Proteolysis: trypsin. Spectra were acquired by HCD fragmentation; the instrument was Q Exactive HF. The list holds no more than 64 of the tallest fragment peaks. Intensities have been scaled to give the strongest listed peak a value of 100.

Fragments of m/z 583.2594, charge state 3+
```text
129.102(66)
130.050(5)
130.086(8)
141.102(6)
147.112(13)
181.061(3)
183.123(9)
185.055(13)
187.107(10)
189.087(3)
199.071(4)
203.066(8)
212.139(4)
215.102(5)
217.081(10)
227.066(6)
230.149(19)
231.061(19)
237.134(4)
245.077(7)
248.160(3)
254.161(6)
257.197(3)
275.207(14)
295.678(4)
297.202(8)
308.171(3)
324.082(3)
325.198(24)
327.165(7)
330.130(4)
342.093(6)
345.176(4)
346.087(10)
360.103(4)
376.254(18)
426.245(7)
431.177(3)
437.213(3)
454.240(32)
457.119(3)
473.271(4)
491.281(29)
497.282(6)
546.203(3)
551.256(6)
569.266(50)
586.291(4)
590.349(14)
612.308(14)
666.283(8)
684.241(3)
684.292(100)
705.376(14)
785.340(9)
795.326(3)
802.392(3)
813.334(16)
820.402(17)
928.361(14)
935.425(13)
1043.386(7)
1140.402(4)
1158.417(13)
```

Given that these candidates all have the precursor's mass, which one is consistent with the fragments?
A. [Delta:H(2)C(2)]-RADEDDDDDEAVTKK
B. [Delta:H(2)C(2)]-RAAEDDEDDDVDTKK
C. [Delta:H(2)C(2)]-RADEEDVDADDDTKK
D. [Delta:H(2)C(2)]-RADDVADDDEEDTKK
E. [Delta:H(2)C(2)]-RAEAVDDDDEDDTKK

Option B: [Delta:H(2)C(2)]-RAAEDDEDDDVDTKK.

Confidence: probable, 90%
Fragment assignments:
  147.112 y1
  275.207 y2
  376.254 y3
  491.281 y4
  590.349 y5
  295.678 y5 2+
  705.376 y6
  820.402 y7
  935.425 y8
  183.123 b1
  254.161 b2
  325.198 b3
  454.240 b4
  569.266 b5
  684.292 b6
  813.334 b7
  928.361 b8
  1043.386 b9
  1158.417 b10
  129.102 y1-H2O
  130.086 y1-NH3
  257.197 y2-H2O
  473.271 y4-H2O
  802.392 y7-H2O
  237.134 b2-NH3
  308.171 b3-NH3
  437.213 b4-NH3
  551.256 b5-H2O
  666.283 b6-H2O
  795.326 b7-H2O
  1140.402 b10-H2O
  297.202 a3
  426.245 a4
  785.340 a7
  187.107 int(DV-CO)
  189.087 int(DT-CO)
  199.071 int(DT-H2O)
  203.066 int(DD-CO)
  212.139 int(TK-H2O)
  215.102 int(DV)
  217.081 int(DT)
  227.066 int(ED-H2O)
  230.149 int(TK)
  231.061 int(DD)
  245.077 int(ED)
  327.165 int(DTK-H2O)
  330.130 int(DDV)
  342.093 int(EDD-H2O)
  345.176 int(DTK)
  346.087 int(DDD)
  360.103 int(EDD)
  431.177 int(DVDT)